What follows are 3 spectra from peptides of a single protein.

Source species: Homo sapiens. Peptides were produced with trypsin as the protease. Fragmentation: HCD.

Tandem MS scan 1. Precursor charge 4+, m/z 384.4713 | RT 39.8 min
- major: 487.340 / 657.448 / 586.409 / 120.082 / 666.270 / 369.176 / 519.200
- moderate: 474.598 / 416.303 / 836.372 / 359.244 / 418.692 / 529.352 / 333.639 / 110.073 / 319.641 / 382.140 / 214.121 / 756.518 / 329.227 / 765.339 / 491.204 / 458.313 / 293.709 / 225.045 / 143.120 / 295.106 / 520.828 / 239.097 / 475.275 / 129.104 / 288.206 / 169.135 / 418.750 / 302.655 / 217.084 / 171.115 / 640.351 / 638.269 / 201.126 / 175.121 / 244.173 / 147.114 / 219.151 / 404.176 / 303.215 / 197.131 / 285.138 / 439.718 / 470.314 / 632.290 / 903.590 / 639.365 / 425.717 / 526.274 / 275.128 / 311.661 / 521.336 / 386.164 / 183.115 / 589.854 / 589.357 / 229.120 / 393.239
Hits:
1) IDEHHFVAVALRK	99%
Annotation: 147.114: y1 | 303.215: y2 | 416.303: y3 | 487.340: y4 | 244.173: y4 2+ | 586.409: y5 | 293.709: y5 2+ | 657.448: y6 | 329.227: y6 2+ | 756.518: y7 | 903.590: y8 | 520.828: y9 2+ | 589.357: y10 2+ | 393.239: y10 3+ | 474.598: y12 3+ | 229.120: b2 | 632.290: b5 | 439.718: b7 2+ | 129.104: y1-H2O | 470.314: y4-NH3 | 201.126: a2 | 143.120: int. VA-CO | 171.115: int. VA | 275.128: int. HH | 285.138: int. HF | 382.140: int. DEH | 519.200: int. DEHH | 110.073: imm H | 120.082: imm F | 589.854: y10 2+ 13C

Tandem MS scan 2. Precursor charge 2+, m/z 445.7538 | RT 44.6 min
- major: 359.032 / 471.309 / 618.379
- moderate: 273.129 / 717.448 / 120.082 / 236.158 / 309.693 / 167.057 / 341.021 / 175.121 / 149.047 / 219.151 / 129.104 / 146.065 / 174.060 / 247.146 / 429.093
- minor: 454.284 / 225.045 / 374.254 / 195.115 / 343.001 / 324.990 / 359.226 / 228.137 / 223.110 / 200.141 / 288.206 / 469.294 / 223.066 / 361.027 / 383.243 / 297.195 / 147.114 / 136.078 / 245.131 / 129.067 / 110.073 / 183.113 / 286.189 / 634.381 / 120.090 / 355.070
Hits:
1) (ac)-MVFPAKR	99%
Annotation: 175.121: y1 | 374.254: y3 | 471.309: y4 | 236.158: y4 2+ | 618.379: y5 | 309.693: y5 2+ | 717.448: y6 | 359.226: y6 2+ | 174.060: b1 | 273.129: b2 | 286.189: y2-NH3 | 454.284: y4-NH3 | 146.065: a1 | 245.131: a2 | 200.141: int. AK | 219.151: int. VF-CO | 247.146: int. VF | 297.195: int. PAK | 120.082: imm F

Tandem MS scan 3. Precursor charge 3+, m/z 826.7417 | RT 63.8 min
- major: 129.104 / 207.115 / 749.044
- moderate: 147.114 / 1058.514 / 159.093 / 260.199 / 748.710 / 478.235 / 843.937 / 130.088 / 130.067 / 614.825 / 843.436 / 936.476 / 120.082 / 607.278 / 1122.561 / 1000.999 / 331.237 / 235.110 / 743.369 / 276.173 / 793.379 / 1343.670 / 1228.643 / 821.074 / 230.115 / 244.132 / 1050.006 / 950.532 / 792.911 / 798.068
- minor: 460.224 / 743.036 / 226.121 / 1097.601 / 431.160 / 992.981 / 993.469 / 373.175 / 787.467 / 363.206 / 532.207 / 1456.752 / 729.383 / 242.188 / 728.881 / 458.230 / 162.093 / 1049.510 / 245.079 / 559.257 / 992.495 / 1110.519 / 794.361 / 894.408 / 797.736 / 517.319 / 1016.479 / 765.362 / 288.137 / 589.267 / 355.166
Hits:
1) SFKDEWTQLDMFYRNWALK	99%
Annotation: 147.114: y1 | 260.199: y2 | 331.237: y3 | 517.319: y4 | 787.467: y6 | 950.532: y7 | 1097.601: y8 | 1228.643: y9 | 614.825: y9 2+ | 1343.670: y10 | 1456.752: y11 | 728.881: y11 2+ | 792.911: y12 2+ | 843.436: y13 2+ | 936.476: y14 2+ | 1000.999: y15 2+ | 1058.514: y16 2+ | 1122.561: y17 2+ | 748.710: y17 3+ | 797.736: y18 3+ | 235.110: b2 | 363.206: b3 | 478.235: b4 | 607.278: b5 | 894.408: b7 | 129.104: y1-H2O | 130.088: y1-NH3 | 242.188: y2-H2O | 1049.510: y16-H2O 2+ | 1050.006: y16-NH3 2+ | 460.224: b4-H2O | 589.267: b5-H2O | 207.115: a2 | 821.074: p-NH3 3+ | 230.115: int. TQ | 244.132: int. KD | 245.079: int. DE | 276.173: int. FK | 288.137: int. WT | 355.166: int. KDE-H2O | 373.175: int. KDE | 431.160: int. DEW | 458.230: int. TQLD | 532.207: int. DEWT | 559.257: int. KDEW | 120.082: imm F | 159.093: imm W | 729.383: y11 2+ 13C | 749.044: y17 3+ 13C | 798.068: y18 3+ 13C | 843.937: y13 2+ 13C

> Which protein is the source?
L-aminoadipate-semialdehyde dehydrogenase-phosphopantetheinyl transferase (AASDHPPT, Q9NRN7).

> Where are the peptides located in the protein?
MVFPAKR (1-7), SFKDEWTQLDMFYRNWALK (162-180), IDEHHFVAVALRK (235-247).

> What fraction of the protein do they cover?
Covered residues: 39/309 (13%).